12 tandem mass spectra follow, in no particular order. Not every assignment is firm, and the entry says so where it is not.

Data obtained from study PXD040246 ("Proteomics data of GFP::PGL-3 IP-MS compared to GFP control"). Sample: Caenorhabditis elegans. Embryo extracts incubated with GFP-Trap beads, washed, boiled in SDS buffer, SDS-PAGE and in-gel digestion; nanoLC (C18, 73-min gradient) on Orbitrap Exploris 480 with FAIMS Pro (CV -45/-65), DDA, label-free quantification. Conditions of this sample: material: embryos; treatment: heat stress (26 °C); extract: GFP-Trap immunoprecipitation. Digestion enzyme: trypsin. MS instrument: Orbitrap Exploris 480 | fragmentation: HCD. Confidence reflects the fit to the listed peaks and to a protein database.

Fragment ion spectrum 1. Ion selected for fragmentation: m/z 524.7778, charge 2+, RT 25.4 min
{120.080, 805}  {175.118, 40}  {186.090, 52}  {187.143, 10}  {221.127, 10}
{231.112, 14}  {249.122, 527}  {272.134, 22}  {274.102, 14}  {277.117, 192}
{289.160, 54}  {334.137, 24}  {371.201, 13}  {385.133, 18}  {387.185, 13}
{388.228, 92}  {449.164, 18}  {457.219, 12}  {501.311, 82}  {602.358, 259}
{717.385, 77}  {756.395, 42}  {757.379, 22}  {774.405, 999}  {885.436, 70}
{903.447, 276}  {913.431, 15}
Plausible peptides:
#1 DTALTISAEK [50%]
#2 PTEYGIVNR [20%]
#3 other [30%]
Different peptides fit this precursor.
Annotated peaks (first sequence): none

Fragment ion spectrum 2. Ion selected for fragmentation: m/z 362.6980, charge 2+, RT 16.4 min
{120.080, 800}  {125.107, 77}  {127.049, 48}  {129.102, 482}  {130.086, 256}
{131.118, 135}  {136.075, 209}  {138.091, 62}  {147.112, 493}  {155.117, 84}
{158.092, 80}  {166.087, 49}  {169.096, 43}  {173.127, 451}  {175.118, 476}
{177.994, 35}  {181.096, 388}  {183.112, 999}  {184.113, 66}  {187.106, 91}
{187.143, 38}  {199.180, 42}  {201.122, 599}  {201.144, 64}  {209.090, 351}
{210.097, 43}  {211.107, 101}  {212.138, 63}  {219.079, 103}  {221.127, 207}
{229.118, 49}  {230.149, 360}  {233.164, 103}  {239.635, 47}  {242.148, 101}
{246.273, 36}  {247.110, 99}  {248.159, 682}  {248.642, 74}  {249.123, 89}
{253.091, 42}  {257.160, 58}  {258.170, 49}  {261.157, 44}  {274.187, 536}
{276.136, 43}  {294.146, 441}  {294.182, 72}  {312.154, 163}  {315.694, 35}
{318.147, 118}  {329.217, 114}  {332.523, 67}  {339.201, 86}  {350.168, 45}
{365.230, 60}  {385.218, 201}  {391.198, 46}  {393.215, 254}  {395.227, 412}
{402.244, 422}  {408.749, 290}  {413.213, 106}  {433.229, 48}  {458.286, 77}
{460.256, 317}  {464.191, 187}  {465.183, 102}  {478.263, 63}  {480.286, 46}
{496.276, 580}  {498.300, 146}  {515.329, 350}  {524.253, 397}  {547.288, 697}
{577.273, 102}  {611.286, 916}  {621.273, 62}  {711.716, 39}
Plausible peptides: unidentified

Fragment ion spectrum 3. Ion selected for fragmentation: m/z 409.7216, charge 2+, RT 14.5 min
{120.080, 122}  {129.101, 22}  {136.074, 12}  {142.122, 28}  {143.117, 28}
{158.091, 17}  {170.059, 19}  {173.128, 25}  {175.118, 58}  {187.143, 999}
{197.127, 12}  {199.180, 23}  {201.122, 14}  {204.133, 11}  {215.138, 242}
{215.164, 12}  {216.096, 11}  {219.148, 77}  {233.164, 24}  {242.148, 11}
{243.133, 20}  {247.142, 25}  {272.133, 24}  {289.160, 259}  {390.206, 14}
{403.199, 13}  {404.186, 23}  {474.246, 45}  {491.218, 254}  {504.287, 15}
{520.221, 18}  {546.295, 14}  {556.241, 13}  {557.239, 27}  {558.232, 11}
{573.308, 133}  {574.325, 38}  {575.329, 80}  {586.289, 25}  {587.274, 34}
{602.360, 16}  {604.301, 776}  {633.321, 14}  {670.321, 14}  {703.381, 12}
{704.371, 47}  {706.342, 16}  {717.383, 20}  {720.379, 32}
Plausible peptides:
#1 TIISDNR [98%]
Modified residues: none; Monoisotopic mass: 817.4294 Da; Source protein: Nucleoporin SEH1 (npp-18, O45933); Residues the ladder does not order: none
Annotated peaks:
mz,ion
158.091,y1-NH3
173.128,internal IS-CO
175.118,y1
187.143,a2
197.127,b2-H2O
201.122,internal IS
215.138,b2
272.133,y2-NH3
289.160,y2
404.186,y3
491.218,y4
586.289,y5-H2O
587.274,y5-NH3
604.301,y5
717.383,y6

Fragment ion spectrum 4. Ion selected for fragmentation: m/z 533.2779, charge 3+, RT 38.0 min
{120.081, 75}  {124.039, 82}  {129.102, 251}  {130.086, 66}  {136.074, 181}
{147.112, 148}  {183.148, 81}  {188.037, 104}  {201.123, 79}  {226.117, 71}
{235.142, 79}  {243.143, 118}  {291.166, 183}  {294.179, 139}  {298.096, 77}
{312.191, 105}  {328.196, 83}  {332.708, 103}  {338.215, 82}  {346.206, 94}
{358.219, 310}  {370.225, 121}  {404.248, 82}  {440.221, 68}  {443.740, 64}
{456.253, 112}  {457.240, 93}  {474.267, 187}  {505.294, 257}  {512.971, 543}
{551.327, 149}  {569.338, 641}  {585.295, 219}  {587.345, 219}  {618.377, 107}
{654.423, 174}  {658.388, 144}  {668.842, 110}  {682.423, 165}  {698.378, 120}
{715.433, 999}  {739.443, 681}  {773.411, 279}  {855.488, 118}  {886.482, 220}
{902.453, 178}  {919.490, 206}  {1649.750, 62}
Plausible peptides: no confident match

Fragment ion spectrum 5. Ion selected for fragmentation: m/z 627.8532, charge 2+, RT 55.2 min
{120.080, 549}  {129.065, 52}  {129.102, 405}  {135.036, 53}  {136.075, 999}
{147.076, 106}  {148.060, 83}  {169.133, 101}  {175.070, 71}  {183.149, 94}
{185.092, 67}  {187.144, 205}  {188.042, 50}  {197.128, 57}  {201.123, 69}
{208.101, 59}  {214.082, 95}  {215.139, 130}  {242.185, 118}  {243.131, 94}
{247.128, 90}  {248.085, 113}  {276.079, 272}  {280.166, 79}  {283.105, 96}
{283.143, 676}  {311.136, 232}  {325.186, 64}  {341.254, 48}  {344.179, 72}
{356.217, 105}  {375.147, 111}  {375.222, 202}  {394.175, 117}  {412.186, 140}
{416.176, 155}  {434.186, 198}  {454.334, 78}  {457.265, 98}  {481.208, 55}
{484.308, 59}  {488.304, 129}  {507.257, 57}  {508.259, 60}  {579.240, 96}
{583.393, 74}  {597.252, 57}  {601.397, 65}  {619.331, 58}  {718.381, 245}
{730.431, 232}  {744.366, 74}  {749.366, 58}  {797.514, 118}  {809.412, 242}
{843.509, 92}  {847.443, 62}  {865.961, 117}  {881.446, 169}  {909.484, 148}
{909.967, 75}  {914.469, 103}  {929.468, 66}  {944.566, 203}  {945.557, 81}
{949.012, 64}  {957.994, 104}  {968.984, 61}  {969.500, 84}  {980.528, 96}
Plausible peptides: not identified

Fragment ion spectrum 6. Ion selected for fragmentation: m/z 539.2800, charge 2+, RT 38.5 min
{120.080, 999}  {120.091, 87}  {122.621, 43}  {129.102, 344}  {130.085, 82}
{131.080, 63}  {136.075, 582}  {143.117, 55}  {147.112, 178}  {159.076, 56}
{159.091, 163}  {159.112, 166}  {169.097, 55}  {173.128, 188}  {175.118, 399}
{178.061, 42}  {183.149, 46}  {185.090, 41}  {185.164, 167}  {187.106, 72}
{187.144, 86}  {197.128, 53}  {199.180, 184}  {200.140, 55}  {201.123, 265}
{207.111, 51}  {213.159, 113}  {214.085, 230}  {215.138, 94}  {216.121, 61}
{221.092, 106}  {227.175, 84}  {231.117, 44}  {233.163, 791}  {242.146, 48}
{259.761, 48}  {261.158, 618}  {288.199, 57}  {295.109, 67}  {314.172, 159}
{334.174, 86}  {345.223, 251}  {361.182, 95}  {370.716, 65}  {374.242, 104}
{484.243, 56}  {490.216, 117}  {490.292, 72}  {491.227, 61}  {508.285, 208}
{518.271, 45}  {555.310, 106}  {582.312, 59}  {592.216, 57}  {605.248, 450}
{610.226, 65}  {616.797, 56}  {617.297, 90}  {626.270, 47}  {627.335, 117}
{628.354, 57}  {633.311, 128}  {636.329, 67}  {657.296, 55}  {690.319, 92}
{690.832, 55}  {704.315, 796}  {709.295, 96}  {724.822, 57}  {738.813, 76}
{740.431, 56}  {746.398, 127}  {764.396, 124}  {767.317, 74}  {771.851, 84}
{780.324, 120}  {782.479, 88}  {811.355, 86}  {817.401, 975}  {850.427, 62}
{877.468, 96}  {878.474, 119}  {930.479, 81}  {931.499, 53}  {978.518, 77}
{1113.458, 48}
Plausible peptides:
#1 FLIVDEADR [85%]
#2 other [15%]
Modified residues: none; Monoisotopic mass: 1076.5502 Da; Source protein: Putative ATP-dependent RNA helicase ZK686.2 (ZK686.2, P34668); Residues the ladder does not order: D5-E6, A7-D8
Annotated peaks:
mz,ion
120.080,immonium F
175.118,y1
185.164,internal IV-CO
199.180,internal LI-CO
213.159,internal IV
227.175,internal LI
233.163,a2
261.158,b2
361.182,y3
374.242,b3
605.248,y5
704.315,y6
817.401,y7
930.479,y8

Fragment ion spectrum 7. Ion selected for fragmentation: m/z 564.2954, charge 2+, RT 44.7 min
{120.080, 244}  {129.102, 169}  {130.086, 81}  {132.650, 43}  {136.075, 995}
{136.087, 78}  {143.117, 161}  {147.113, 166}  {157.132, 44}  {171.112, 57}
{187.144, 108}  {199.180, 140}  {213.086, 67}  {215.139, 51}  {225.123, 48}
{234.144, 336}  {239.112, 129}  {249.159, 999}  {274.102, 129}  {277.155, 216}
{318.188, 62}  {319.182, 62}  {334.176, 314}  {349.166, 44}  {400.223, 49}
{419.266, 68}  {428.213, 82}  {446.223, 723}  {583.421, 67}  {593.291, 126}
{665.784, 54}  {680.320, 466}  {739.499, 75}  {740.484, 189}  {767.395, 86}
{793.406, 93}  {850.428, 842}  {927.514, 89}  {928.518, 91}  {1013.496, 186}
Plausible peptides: unassigned

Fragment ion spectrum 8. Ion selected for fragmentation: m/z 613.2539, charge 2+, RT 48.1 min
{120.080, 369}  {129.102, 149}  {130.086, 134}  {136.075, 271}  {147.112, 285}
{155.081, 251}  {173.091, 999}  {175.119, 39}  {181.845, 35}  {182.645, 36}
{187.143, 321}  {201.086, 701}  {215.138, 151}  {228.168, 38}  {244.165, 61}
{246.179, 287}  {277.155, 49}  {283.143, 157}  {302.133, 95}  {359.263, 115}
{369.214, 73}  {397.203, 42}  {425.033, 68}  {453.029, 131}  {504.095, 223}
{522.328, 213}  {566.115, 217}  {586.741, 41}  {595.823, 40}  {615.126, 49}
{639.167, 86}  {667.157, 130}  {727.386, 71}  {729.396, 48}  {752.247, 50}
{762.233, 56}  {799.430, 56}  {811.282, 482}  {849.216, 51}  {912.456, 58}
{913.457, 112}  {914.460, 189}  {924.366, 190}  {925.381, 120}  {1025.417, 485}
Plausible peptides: unidentified

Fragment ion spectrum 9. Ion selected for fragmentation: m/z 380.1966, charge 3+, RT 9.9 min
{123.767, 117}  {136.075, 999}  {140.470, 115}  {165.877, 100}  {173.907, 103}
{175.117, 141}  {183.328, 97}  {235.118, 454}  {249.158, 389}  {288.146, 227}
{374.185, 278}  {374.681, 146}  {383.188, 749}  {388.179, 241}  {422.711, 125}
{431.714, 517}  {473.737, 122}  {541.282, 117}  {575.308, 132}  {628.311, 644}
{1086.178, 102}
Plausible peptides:
#1 LYPHSGTAHR [95%]
Modified residues: none; Monoisotopic mass: 1137.5679 Da; Source protein: Multifunctional protein pyr-1 (pyr-1, Q18990); Residues the ladder does not order: L1-Y2, G6-H9
Annotated peaks:
mz,ion
136.075,immonium Y
175.117,y1
235.118,internal PH
249.158,a2
288.146,y8^3
374.185,y7-H2O^2
383.188,y7^2
422.711,y8-H2O^2
431.714,y8^2
541.282,y5
628.311,y6

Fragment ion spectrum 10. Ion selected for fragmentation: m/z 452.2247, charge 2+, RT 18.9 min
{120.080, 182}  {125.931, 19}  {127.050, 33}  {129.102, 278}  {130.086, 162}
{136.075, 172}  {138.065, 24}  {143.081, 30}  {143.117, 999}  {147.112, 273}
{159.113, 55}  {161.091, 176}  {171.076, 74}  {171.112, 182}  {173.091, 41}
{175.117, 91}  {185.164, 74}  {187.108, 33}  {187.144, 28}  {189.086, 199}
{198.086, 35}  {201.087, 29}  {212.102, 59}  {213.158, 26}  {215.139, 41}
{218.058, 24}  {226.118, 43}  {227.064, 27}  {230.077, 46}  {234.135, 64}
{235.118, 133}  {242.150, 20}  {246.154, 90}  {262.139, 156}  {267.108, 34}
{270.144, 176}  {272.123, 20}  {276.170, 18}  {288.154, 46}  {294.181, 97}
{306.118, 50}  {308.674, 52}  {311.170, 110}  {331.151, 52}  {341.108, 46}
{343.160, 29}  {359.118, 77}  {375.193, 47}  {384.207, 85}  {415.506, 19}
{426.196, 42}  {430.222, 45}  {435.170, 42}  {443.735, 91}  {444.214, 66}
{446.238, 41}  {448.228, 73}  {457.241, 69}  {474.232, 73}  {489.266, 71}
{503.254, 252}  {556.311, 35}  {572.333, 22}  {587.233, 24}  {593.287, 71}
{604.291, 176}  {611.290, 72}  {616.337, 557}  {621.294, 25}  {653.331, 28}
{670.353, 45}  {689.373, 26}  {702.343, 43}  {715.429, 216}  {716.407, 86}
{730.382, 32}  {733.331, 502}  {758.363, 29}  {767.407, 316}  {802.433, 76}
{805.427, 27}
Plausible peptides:
#1 GLEDNIDK [80%]
#2 other [20%]
Annotated peaks:
mz,ion
129.102,y1-H2O
130.086,y1-NH3
143.117,a2
147.112,y1
171.112,b2
262.139,y2
341.108,internal EDN-H2O
343.160,internal DNI
359.118,internal EDN
489.266,y4
604.291,y5
733.331,y6

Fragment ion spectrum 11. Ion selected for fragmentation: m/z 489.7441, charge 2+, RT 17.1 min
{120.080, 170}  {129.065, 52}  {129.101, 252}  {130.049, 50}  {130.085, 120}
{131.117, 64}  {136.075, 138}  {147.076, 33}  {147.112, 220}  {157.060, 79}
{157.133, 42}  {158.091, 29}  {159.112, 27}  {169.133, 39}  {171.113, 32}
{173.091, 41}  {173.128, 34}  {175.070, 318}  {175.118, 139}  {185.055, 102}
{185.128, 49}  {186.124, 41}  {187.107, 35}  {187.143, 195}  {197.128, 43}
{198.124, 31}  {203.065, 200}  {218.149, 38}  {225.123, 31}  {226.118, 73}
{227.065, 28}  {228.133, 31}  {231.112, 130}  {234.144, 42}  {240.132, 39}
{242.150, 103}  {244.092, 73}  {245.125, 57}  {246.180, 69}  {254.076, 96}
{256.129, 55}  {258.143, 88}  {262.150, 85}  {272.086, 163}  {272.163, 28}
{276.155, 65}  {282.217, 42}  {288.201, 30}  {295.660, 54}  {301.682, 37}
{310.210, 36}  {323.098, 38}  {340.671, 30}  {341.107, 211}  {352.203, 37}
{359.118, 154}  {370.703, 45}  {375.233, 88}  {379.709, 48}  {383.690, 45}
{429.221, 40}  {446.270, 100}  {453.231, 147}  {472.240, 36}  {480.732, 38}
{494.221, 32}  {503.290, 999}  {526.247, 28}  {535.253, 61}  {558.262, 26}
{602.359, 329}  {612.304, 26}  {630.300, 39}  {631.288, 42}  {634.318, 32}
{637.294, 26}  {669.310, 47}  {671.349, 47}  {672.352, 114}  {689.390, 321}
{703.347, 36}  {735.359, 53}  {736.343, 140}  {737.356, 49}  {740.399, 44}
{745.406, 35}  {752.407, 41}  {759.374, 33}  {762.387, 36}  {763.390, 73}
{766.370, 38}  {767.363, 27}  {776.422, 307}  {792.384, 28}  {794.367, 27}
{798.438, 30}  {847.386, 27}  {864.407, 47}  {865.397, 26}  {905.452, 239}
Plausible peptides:
#1 DSSSVGALSR [99%]
Modified residues: none; Monoisotopic mass: 977.4778 Da; Source protein: Spectrin beta chain (unc-70, E0AHA7); Residues the ladder does not order: D1-S2
Annotated peaks:
mz,ion
129.065,internal GA
157.133,internal AL-CO
158.091,y1-NH3
159.112,internal SV-CO
175.070,a2
175.118,y1
185.055,b2-H2O
185.128,internal AL
187.107,internal SV
203.065,b2
228.133,internal VGA
242.150,internal GAL
245.125,y2-NH3
262.150,y2
272.086,b3-H2O
301.682,y6^2
359.118,b4-H2O
375.233,y3
379.709,y8-H2O^2
446.270,y4
503.290,y5
602.359,y6
689.390,y7
776.422,y8

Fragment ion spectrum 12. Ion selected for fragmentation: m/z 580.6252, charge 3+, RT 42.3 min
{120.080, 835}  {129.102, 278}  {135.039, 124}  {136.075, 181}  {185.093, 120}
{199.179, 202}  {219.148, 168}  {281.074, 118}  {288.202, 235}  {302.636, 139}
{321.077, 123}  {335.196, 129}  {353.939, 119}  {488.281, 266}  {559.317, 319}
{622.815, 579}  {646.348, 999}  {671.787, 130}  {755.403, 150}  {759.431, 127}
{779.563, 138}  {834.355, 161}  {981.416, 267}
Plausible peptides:
#1 SVM[Oxidation]ASFLDNISLVGDR [60%]
#2 other [40%]
Annotated peaks:
mz,ion
120.080,immonium F
559.317,y5
646.348,y6
759.431,y7
981.416,b9